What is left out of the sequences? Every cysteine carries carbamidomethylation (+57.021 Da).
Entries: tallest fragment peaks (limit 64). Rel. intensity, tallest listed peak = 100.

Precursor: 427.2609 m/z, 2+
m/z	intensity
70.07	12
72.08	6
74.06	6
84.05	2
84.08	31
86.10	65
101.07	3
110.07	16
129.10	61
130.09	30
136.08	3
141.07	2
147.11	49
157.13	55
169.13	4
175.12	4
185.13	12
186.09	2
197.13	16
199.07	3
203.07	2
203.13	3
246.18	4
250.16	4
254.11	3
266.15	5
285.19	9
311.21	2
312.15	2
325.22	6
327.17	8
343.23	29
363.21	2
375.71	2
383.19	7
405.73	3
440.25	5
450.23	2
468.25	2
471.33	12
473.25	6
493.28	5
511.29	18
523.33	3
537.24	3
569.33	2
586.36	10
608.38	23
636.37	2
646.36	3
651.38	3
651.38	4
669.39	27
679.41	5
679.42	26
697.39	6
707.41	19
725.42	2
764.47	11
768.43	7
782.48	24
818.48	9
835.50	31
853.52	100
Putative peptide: none found

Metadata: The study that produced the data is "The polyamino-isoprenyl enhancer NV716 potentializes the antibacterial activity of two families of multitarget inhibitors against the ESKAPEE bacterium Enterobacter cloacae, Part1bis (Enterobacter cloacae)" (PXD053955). Sample: Enterobacter cloacae. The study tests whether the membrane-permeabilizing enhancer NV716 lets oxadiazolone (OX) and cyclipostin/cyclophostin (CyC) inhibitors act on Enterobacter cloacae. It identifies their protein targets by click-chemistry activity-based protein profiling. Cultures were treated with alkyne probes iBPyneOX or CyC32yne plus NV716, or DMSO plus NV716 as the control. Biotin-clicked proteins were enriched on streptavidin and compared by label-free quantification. Sample details: strain: ATCC 23355; material: cell lysate; extract: streptavidin enrichment of click-labelled proteins. The proteins had been digested by trypsin. Instrument used: Q Exactive Plus. Multiply charged fragments may be listed at their singly charged m/z, since the data were charge-deconvoluted.